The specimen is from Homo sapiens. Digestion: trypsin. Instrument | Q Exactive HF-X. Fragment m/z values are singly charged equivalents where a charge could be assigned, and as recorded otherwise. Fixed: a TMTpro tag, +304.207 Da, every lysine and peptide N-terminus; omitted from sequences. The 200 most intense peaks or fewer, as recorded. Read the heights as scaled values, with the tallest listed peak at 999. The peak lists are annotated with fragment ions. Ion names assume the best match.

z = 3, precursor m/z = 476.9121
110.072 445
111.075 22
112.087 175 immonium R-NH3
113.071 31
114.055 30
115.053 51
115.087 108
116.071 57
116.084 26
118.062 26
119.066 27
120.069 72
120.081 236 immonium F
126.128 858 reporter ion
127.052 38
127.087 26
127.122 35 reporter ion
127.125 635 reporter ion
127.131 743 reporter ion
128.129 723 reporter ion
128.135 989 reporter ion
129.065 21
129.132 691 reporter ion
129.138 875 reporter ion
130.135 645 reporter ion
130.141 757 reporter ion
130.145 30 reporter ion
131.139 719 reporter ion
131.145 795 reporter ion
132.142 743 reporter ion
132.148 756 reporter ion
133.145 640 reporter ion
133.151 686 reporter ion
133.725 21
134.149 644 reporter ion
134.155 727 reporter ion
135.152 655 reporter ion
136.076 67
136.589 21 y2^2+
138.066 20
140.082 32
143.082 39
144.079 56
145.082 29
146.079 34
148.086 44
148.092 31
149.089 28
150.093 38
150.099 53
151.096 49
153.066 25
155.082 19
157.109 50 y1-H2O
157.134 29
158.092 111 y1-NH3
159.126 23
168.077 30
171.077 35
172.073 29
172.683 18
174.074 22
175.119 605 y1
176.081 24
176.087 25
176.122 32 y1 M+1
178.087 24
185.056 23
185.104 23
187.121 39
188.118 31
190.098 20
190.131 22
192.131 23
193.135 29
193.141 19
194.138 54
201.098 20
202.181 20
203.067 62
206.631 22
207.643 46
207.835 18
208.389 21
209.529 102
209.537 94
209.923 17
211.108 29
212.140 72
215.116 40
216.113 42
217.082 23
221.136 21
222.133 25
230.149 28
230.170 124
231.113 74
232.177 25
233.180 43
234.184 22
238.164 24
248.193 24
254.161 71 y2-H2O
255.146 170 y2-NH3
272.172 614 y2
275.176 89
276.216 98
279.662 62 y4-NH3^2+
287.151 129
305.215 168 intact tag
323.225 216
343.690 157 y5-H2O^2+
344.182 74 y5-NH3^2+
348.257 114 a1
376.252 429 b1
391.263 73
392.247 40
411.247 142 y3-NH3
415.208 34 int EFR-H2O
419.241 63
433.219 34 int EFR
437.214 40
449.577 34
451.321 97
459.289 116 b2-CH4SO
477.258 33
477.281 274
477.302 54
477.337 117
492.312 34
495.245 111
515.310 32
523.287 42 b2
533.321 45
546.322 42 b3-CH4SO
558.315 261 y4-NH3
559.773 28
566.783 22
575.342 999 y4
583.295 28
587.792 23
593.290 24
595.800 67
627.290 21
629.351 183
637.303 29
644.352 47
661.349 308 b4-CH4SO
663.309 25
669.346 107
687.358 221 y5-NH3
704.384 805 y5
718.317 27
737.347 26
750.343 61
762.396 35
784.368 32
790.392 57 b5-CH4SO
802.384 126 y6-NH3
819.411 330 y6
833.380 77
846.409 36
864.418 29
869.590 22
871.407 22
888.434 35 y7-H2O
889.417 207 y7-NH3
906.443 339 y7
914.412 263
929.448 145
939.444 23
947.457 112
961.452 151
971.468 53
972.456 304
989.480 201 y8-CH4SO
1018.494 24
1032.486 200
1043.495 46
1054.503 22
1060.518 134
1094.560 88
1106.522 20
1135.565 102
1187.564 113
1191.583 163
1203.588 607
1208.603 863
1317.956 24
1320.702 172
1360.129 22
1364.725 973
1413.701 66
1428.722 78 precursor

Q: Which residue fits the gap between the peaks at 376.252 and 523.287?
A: The step is 147.035; methionine (M) with oxidation has residue mass 147.035 and matches it.

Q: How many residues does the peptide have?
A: 9 residues in total.

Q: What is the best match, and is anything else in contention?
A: AM[Oxidation]SDEFRPR - 0.99

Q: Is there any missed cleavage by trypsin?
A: Count: 0.

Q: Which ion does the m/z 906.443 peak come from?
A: The signal at m/z 906.443 corresponds to y7, namely the last 7 residues (SDEFRPR), charge 1+.